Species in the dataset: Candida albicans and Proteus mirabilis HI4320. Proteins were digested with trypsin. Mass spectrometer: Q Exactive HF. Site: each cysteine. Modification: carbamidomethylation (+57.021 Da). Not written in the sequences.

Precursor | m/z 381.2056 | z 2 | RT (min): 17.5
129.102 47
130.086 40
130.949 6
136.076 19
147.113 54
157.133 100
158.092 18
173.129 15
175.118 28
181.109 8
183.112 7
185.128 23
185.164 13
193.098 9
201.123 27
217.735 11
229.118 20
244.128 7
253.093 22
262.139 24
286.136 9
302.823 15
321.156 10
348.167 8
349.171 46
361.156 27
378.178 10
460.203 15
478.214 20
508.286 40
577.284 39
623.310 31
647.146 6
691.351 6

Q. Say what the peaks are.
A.
129.102  y1-18
130.086  y1-17
147.113  y1
157.133  a2
185.128  b2
201.123  internal-VE-28
229.118  internal-VE
244.128  y2-18
262.139  y2
349.171  y3
460.203  y4-18
478.214  y4
577.284  y5

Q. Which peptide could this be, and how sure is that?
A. ALVESDK
Probability: 0.99
Alternative assignments: none close

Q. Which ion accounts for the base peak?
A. Ion a2 is the peak at m/z 157.133: the first 2 residues (AL), charge 1+, minus CO.

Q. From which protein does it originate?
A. 6,7-dimethyl-8-ribityllumazine synthase (ribH, B4EU19, Proteus mirabilis), residues 66 to 72.